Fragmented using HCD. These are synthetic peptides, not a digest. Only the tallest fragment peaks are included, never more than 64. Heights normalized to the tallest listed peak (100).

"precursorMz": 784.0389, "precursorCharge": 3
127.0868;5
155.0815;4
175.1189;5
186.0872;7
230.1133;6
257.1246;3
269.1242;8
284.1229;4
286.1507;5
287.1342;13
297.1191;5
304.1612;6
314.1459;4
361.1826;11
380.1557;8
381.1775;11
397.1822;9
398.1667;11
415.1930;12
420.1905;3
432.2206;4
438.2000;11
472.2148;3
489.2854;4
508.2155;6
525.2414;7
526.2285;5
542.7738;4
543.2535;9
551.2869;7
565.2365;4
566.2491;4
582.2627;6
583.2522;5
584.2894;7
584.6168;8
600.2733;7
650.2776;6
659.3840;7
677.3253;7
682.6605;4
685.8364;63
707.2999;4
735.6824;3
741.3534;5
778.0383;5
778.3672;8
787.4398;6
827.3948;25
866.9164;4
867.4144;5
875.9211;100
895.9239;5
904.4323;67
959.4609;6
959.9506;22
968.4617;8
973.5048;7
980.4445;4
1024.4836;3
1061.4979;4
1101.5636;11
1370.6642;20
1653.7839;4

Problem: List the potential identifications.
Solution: GATGQQGPPGEPGDQGEQGLKGER (very strong)

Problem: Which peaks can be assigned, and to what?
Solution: internal-GP-CO 127.0868, internal-GP 155.0815, y1 175.1189, internal-GQ 186.0872, b3 230.1133, internal-QQ 257.1246, b4-H2O 269.1242, internal-PGE 284.1229, y2-H2O 286.1507, b4 287.1342, y2 304.1612, internal-GQQ 314.1459, y3 361.1826, internal-PPGE 381.1775, b5-H2O 397.1822, b5-NH3 398.1667, b5 415.1930, internal-PGEPG 438.2000, b6-H2O 525.2414, b6-NH3 526.2285, y10-NH3^2+ 542.7738, b6 543.2535, y10^2+ 551.2869, b7-H2O 582.2627, b7-NH3 583.2522, b7 600.2733, y6 659.3840, y13-NH3^2+ 677.3253, y13^2+ 685.8364, y14-H2O^2+ 741.3534, parent-H2O^3+ 778.0383, parent-NH3^3+ 778.3672, y7 787.4398, y16^2+ 827.3948, y17-H2O^2+ 866.9164, y17-NH3^2+ 867.4144, y17^2+ 875.9211, y18-NH3^2+ 895.9239, y18^2+ 904.4323, y19-H2O^2+ 959.4609, y19-NH3^2+ 959.9506, y19^2+ 968.4617, y9 973.5048, b11 980.4445, y10 1101.5636, y13 1370.6642, y16 1653.7839

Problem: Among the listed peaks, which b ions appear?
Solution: b3, b4, b5, b6, b7 and b11.

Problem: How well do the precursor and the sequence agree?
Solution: The calculated m/z equals 784.0388; accordingly, the error equals +0.1 ppm.

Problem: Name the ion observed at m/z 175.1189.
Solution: m/z: 175.1189 | Ion: y1 | Description: the last residue (R), charge 1+